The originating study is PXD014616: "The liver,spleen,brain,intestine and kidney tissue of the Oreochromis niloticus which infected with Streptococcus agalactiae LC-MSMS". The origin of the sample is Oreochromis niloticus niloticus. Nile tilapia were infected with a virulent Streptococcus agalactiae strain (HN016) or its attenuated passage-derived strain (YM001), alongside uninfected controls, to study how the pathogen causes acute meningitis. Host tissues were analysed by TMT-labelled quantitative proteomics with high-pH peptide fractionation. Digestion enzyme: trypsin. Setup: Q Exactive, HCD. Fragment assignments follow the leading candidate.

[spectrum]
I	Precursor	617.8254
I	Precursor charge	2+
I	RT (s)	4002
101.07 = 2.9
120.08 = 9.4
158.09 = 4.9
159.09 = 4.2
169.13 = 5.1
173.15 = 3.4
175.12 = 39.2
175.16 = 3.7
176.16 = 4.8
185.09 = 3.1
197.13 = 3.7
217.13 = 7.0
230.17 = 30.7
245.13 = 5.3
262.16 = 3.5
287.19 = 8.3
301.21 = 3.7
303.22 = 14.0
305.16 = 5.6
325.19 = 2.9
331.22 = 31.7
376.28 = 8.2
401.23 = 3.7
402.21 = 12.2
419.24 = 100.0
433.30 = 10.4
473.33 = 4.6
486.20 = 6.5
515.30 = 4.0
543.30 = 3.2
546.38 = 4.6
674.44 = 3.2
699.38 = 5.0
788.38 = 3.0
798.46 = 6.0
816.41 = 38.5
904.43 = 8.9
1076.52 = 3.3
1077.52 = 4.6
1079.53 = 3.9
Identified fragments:
ion	m/z
y1	175.12
y3	419.24
y7	904.43
b1	331.22
b3	515.30
b5	816.41
y1-NH3	158.09
y2-NH3	305.16
y3-H2O	401.23
y3-NH3	402.21
a1	303.22
PS internal	185.09
PF-CO internal	217.13
PF internal	245.13
PSWD internal	486.20
imm F	120.08
imm W	159.09
intact tag	230.17
Match: [TMT6plex]-TPSWDPFR (0.95)
Modified residues: a TMT 6/10/11-plex tag on the N-terminus; Elemental formula: C55[13C]4H84N13[15N]O15; Theoretical neutral mass: 1233.6345 Da; Error: +1.4 ppm; Intensity explained: 76%; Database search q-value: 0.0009; Protein: Heat shock protein beta-1 (HSPB1, I3K4I1); Position in protein: 13-20; Measured neutral mass: 1233.636 Da; Residues whose order the peaks leave open: P2-S3, W4-D5, P6-F7